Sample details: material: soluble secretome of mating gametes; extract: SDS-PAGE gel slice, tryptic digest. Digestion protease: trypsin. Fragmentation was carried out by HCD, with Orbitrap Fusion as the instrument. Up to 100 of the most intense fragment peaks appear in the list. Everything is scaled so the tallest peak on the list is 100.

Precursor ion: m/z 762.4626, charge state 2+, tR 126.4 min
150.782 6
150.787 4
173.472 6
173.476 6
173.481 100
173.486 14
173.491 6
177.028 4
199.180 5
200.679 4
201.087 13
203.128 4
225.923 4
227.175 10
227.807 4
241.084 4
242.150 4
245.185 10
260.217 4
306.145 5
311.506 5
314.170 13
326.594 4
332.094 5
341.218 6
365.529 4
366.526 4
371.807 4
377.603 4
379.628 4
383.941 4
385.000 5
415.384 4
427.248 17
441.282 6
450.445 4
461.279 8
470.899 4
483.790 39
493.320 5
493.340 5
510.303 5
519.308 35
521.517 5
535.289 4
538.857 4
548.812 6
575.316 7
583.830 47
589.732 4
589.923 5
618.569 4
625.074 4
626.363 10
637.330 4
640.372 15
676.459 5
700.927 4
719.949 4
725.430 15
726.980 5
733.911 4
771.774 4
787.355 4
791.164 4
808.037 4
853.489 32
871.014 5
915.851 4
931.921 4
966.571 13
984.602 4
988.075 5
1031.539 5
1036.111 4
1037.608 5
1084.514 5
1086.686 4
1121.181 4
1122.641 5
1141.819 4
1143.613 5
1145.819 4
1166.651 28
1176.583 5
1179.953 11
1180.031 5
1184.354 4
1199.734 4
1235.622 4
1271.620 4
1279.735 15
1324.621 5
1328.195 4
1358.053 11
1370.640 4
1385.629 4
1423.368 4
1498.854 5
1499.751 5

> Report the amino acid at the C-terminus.
That is leucine or isoleucine (L/I).

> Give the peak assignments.
y2 245.185; b5 441.282; b7 626.363; b8 725.430; b9 853.489; b9^2 427.248; b10 966.571; b10^2 483.790; b11 1037.608; b11^2 519.308; b12 1166.651; b12^2 583.830; b13 1279.735; b13^2 640.372; y2-H2O 227.175; b11-H2O^2 510.303; b12-NH3^2 575.316; int IAE 314.170; int VQI 341.218

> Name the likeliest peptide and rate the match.
* KGAALNAVQIAELLL	confident

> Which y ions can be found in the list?
y2.

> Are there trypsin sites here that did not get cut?
The chain stayed uncut after K1, which makes 1.